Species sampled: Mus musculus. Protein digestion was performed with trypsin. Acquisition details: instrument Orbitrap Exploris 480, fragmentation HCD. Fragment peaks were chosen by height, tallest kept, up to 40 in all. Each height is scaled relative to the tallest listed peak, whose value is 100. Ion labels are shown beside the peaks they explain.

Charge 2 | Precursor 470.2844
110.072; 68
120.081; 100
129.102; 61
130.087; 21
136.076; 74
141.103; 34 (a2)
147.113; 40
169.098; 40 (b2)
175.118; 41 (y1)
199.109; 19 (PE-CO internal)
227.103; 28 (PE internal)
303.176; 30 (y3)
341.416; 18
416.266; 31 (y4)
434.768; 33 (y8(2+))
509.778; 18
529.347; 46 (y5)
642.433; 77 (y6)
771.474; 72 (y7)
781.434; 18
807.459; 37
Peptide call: APELLLGAR, probability 99%
Modifications: none | Calculated monoisotopic mass: 938.5549 Da | Precursor mass error: -0.7 ppm | Explained intensity: 50% | Backbone bonds with an ion: 7 of 8 | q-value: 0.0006 | Measured neutral mass: 938.554 Da